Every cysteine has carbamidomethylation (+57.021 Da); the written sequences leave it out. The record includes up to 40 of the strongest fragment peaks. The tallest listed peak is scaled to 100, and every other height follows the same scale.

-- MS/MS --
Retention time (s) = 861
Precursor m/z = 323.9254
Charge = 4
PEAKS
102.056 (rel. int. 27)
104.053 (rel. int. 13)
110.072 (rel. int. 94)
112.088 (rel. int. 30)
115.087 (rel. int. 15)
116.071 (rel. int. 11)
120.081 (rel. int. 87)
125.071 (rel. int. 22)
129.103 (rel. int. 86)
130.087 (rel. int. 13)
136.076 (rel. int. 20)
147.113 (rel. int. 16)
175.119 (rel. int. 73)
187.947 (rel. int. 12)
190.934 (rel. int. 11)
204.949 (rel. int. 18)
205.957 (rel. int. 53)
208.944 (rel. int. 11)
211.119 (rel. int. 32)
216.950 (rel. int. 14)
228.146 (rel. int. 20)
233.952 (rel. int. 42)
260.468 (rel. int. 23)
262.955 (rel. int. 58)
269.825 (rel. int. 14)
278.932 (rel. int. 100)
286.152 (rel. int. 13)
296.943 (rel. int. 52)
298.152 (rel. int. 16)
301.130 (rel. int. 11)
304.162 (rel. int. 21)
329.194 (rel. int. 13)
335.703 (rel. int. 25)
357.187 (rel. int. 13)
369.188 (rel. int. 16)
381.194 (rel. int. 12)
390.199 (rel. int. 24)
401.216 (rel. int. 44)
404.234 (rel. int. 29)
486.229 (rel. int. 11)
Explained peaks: {"y1 +R": 175.119, "y2 +E": 304.162, "y3 +P": 401.216, "y5++ +RI": 335.703, "y6++ +H": 404.234, "y6+++": 269.825, "b2 +AR": 228.146, "b3 +E": 357.187, "b4 +E": 486.229, "b6++ +HR": 390.199, "b6+++": 260.468, "y2-H2O": 286.152, "b2-NH3": 211.119, "b6-H2O++": 381.194, "a3": 329.194, "immonium E": 102.056, "immonium H": 110.072, "immonium R-NH3": 112.088}
Peptide: AREEHRIPER [99%]
Mods: none
Calculated monoisotopic mass: 1291.6745 Da
Explained intensity: 43%
Bonds covered: 8 of 9
Protein match: Inter-alpha-trypsin inhibitor heavy chain H3 (ITIH3, Q06033)
Residues: 376-385
Protein's organism: Homo sapiens
Neutral mass: 1291.672 Da

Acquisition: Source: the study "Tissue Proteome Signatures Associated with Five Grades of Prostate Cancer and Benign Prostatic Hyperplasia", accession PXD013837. Organism: Homo sapiens. The protease used was trypsin. How were the spectra acquired? On Q Exactive, using HCD.